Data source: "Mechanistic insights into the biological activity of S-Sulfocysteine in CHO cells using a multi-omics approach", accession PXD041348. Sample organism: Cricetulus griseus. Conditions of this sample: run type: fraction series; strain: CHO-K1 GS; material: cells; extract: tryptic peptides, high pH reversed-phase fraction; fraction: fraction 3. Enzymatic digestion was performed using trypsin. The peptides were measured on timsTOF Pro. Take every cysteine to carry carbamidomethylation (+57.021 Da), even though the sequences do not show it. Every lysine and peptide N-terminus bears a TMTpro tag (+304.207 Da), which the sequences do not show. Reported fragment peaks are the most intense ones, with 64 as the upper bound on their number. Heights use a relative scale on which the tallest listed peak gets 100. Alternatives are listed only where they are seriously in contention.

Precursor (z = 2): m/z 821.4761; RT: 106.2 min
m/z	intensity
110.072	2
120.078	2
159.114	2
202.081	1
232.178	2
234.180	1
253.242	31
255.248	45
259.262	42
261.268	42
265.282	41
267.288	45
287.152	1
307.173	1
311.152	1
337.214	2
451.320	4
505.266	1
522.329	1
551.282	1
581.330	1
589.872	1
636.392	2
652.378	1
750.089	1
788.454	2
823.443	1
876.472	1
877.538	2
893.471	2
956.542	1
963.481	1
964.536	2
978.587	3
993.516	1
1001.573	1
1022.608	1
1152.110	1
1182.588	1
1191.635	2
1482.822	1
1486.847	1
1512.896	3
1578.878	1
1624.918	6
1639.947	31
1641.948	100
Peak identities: [(451.320, "y1"), (551.282, "b2"), (636.392, "y3"), (877.538, "y5"), (893.471, "b5"), (978.587, "y6"), (1191.635, "b8"), (1641.948, "parent")]
Possible sequences:
1. DMLTQLNAK | 0.90
Elemental formula: C59[13C]14H126N14[15N]4O21S | Precursor error: -2.5 ppm | Matched intensity: 26% | Bond coverage: 6 of 8 | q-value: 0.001 | Observed mass: 1640.938 Da | Order not shown by the fragments: D1-M2, N7-A8